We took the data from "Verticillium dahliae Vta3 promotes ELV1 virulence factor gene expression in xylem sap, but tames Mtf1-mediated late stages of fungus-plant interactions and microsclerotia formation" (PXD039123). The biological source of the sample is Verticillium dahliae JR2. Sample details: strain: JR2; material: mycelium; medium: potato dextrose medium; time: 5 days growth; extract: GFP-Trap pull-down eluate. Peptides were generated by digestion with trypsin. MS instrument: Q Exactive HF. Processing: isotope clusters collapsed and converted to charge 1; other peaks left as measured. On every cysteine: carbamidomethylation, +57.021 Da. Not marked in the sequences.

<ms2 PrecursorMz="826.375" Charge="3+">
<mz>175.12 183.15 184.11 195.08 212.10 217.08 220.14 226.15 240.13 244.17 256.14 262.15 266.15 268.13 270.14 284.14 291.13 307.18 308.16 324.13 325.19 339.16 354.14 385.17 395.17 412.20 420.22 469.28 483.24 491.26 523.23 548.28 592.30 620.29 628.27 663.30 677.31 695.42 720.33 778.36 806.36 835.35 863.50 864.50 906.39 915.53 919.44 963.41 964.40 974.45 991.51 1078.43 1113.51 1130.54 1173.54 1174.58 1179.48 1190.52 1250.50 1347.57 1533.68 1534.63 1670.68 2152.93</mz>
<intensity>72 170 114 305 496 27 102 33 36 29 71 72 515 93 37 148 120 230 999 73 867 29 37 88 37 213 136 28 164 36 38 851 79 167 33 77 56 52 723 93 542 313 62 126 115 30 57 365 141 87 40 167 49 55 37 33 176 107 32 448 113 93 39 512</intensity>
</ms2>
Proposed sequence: NPLPWQAHGEPATDGADGDGAGTSR, 99%
Elemental formula: C103H153N33O39
Monoisotopic mass: 2476.1003 Da
Residues whose order the peaks leave open: N1-P2, P4-A7, H8-E10, P11-A12, G22-T23
Matched peaks: 175.12 = y1, 184.11 = a2, 195.08 = b2-17, 212.10 = b2, 217.08 = int. TD, 256.14 = int. PW-28, 262.15 = y2, 270.14 = int. PAT, 284.14 = int. PW, 307.18 = b3-18, 308.16 = b3-17, 324.13 = int. HGE, 325.19 = b3, 385.17 = int. PATD, 395.17 = int. AHGE, 412.20 = int. PWQ, 420.22 = y4, 483.24 = int. PWQA, 491.26 = y5, 548.28 = y6, 620.29 = int. PWQAH, 663.30 = y7, 677.31 = int. PWQAHG, 720.33 = y8, 835.35 = y9, 906.39 = y10, 963.41 = y11, 1078.43 = y12, 1113.51 = b10-17, 1130.54 = b10, 1173.54 = y24-17^2+, 1179.48 = y13, 1347.57 = y15, 1670.68 = y18, 2152.93 = y22